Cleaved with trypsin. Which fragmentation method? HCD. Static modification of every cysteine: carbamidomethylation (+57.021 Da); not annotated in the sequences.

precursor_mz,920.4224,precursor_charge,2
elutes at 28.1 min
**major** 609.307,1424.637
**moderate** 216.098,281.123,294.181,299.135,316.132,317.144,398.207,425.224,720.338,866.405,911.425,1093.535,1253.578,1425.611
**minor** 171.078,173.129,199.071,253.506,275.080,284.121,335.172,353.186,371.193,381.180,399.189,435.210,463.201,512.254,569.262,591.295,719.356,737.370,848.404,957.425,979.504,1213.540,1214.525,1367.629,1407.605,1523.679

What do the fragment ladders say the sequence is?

Precursor (2+) at m/z 920.4224: neutral mass 1838.830 Da.

y ladder, read from the C-terminal end, beginning with water plus a proton (19.018):
y2 294.181: +275.163 = possibly F + K
y3 425.224: +131.043 = M
y4 512.254: +87.030 = S
y5 609.307: +97.053 = P
y6 737.370: +128.063 = Q
y7 866.405: +129.035 = E
y8 979.504: +113.099 = L/I
y9 1093.535: +114.031 = N
y10 1253.578: +160.043 = C(+57.02)
y11 1367.629: +114.051 = N
y12 1424.637: +57.008 = G
The last y ion falls 415.20 short of MH+, which corresponds to a gap of unknown composition

b series, reading in from the N-terminus, initial value a proton (1.007):
b2 216.098: +215.091 = possibly N + T, or Q + S
b3 317.144: +101.046 = T

Across the two ladders, b 317.144 to the complement of y 1424.637: 99.06 = V

Reading, N- to C-terminus: <215.091>TVGNCNLEQPSM<275.163> (unresolved stretches are given as masses). L stands for leucine or isoleucine, which have the same mass.

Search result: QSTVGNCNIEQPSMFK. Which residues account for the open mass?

QS weighs 215.091, for the gap of 215.091.
FK weighs 275.163, for the gap of 275.163.
Whole peptide: calculated 1838.829 Da, measured 1838.830.

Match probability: 0.99
Identified fragments: 199.07 b2-NH3, 216.10 b2, 275.08 int NC, 294.18 y2, 299.14 b3-H2O, 316.13 int PSM, 317.14 b3, 371.19 int IEQ, 398.21 b4-H2O, 399.19 b4-NH3, 425.22 y3, 463.20 int PSMF, 512.25 y4, 569.26 b6-H2O, 591.30 y5-H2O, 609.31 y5, 719.36 y6-H2O, 720.34 y6-NH3, 737.37 y6, 848.40 y7-H2O, 866.41 y7, 911.43 parent-H2O^2+, 957.43 b9-NH3, 979.50 y8, 1093.54 y9, 1213.54 b11-H2O, 1214.53 b11-NH3, 1253.58 y10, 1367.63 y11, 1407.61 y12-NH3, 1424.64 y12, 1523.68 y13